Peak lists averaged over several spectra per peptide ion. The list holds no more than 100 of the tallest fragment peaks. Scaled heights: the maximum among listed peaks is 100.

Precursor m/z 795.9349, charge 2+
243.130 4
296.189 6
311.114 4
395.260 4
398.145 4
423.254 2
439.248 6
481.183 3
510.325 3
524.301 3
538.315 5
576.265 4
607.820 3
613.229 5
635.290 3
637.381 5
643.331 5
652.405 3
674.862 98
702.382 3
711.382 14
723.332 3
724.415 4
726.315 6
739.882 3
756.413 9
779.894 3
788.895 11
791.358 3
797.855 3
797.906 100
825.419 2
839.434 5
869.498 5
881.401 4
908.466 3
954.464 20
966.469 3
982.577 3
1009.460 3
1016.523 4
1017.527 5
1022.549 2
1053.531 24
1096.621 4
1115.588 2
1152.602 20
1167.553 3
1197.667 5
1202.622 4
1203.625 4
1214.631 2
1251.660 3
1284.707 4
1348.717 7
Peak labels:
423.25: y3 +IYK
524.30: y4 +T
724.42: y6 +SL
839.43: y7 +D
1053.53: y9 +VD
1152.60: y10 +V
1251.66: y11 +V
1348.72: y12 +P
674.86: y12^2
243.13: b2 +LE
439.25: b4 +PV
538.32: b5 +V
637.38: b6 +V
954.46: b9 +DDS
510.33: a5
296.19: int(PVV)
395.26: int(PVVV)
Candidate sequences:
1. LEPVVVDDSLTIYK: near certain, 99%
Modifications: none | Formula: C73H119N15O24 | Cleavages seen: 10 of 13 | Order taken from the database: L1-E2, I12-K14

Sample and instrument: The sample is from Zea mays. Fragmentation | CID.